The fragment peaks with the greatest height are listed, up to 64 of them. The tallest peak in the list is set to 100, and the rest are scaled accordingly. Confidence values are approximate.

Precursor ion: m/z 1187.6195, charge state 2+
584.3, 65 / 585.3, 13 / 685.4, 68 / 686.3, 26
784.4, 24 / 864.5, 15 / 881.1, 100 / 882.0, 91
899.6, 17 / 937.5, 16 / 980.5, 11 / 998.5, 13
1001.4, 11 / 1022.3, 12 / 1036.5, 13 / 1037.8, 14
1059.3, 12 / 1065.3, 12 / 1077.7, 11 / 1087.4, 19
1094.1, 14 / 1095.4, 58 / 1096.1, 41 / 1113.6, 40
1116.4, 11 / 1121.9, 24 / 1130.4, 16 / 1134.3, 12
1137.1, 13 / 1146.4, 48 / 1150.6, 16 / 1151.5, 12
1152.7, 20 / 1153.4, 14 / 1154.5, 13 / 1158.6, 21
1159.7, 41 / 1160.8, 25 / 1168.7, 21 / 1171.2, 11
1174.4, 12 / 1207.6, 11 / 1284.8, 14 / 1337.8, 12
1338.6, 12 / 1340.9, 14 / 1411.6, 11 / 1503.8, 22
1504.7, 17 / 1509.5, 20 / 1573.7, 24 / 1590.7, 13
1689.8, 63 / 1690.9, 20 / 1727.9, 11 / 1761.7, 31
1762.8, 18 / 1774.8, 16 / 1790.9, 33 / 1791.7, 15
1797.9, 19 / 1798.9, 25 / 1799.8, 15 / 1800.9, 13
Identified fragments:
584.3 y5
685.4 y6
784.4 y7
998.5 y9
1113.6 y10
1503.8 y13
1095.4 y19(2+)
1590.7 b14
1689.8 b15
1790.9 b16
980.5 y9-18
1727.9 y15-18
1130.4 b10-18
1573.7 b14-17
585.3 y5 M+1
686.3 y6 M+1
1504.7 y13 M+1
1690.9 b15 M+1
1791.7 b16 M+1
ID: AIPSIM[Oxidation]EIYNLDDVVTPAQLR (probable, 90%)
PTMs: oxidation on M6
Molecular formula: C105H172N26O34S
Precursor error: -0.2 ppm
Cleavages seen: 7 of 20
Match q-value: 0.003
Residues the ladder does not order: A1-I2, P3-I8, Y9-L11, D13-V14, P17-R21

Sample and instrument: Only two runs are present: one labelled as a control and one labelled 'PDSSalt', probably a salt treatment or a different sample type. Proteins were subjected to digestion with trypsin. The fragments were produced by CID. Low-resolution MS/MS; allow 0.5 m/z on fragment masses.